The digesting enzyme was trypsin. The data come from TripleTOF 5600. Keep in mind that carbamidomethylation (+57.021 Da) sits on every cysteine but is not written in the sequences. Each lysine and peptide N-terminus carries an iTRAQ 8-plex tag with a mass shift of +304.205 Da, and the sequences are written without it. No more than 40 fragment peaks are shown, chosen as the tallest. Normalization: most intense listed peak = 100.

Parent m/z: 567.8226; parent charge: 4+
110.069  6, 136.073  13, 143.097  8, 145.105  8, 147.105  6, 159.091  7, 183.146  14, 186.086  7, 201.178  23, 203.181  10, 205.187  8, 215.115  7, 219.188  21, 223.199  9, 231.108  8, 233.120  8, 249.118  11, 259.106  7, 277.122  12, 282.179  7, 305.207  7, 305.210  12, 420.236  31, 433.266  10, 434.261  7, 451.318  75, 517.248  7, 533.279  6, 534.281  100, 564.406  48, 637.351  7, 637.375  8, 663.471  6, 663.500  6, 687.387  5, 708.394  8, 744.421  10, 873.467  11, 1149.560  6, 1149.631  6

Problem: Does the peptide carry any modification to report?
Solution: The answer is no.

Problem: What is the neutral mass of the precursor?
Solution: 2267.261 Da, the result of (m/z minus 1.00728) times 4.

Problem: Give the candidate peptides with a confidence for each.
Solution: DNPIEFELGTGQVIK (confidence 0.99)

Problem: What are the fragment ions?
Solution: 186.086 GQ internal; 420.236 b1; 451.318 y1; 517.248 b2-17; 534.281 b2; 564.406 y2; 663.471 y3; 744.421 b4; 873.467 b5; 1149.560 b7

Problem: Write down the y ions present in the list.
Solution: y1, y2 and y3.

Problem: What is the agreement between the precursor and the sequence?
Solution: Theoretical m/z = 567.8228, thus error = -0.4 ppm.